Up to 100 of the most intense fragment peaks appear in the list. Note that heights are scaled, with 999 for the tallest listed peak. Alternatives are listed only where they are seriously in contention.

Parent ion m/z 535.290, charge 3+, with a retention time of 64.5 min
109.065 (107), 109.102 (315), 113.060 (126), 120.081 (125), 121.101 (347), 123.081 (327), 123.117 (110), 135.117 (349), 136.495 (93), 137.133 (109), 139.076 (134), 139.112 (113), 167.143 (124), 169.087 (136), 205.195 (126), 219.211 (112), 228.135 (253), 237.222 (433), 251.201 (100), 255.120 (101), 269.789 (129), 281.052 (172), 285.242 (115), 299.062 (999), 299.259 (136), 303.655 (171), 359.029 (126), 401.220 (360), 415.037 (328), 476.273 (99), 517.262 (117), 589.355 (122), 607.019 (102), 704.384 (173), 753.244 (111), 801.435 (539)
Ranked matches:
- LNLFSLDPDIDTLK	probable
Modified residues: none
Theoretical neutral mass: 1602.8505 Da
Cleavages seen: 5 of 13
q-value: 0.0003
Labelled peaks: [(476.273, "y4"), (589.355, "y5"), (704.384, "y6"), (801.435, "y7"), (401.220, "y7²⁺"), (228.135, "b2"), (120.081, "immonium F")]

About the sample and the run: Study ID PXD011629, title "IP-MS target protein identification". Recorded for this sample: material: SDS-PAGE gel band of immunoprecipitate; treatment: immunoprecipitation with monoclonal antibody; extract: antibody pull-down, in-gel digest. Enzyme used for proteolysis: trypsin. Fragmented using HCD.